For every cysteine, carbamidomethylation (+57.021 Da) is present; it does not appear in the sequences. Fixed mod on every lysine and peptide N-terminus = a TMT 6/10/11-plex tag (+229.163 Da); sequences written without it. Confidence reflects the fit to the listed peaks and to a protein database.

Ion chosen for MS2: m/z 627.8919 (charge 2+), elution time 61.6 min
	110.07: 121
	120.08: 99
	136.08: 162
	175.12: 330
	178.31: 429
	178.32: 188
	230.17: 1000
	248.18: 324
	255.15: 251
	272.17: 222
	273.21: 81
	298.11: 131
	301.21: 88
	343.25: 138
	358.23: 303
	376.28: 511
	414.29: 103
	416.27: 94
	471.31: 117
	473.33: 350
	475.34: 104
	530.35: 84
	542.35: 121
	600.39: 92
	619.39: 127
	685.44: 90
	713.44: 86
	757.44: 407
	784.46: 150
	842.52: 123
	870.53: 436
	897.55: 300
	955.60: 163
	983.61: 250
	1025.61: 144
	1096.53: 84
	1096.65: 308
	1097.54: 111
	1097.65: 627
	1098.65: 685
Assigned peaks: 175.12 (y1 +R), 272.17 (y2 +P), 713.44 (y6), 784.46 (y7 +A), 897.55 (y8 +L), 358.23 (b1 +Q), 471.31 (b2 +L), 542.35 (b3 +A), 757.44 (b5 +SQ), 870.53 (b6 +L), 983.61 (b7 +I), 255.15 (y2-NH3), 230.17 (cleaved tag)
Candidates:
1) QLASQLIPR [high]
PTMs: only the fixed ones; Theoretical neutral mass: 1253.7659 Da; Explained intensity: 42%; Neutral mass: 1253.769 Da; Order not fixed by the main ion series: S4-Q5

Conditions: The sample derives from Arabidopsis thaliana. The proteins underwent trypsin digestion. Spectra from Orbitrap Fusion Lumos, fragmentation method HCD.